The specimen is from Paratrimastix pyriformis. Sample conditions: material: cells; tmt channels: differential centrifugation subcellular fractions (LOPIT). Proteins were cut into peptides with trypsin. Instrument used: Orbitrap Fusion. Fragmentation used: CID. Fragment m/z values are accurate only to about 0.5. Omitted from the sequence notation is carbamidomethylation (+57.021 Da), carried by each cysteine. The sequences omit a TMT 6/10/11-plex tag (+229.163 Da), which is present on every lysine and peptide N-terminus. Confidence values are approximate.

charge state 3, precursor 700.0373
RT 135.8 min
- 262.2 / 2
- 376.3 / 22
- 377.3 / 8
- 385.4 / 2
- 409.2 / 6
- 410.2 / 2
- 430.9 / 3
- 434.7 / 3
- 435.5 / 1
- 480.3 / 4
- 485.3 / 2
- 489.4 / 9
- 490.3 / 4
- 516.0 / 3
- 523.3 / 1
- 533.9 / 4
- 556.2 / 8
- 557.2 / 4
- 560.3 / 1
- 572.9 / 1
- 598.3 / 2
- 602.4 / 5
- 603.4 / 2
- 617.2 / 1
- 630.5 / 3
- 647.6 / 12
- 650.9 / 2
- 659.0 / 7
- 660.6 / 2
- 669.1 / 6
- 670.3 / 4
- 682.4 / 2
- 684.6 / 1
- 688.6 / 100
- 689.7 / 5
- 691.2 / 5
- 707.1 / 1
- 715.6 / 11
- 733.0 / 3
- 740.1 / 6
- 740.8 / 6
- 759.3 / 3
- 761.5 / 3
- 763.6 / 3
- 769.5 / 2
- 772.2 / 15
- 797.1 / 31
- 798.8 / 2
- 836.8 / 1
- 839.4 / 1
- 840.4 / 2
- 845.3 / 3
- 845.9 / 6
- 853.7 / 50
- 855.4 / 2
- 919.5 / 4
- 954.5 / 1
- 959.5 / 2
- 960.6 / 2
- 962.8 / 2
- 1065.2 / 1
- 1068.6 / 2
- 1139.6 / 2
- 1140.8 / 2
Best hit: IAASQCVANDGLLFFSR
Estimated probability: 90%
Modified residues: only the fixed ones | Mass error: +1.0 ppm | Bonds covered: 8 of 16 | Taxon: Paratrimastix pyriformis | Neutral mass: 2097.090 Da
Annotation:
y2: 262.2
y3: 409.2
y3 M+1: 410.2
y4: 556.2
y4 M+1: 557.2
b10²⁺: 630.5
b11²⁺: 659.0
b12²⁺: 715.6
b13²⁺: 772.2
b7: 959.5
y9: 1068.6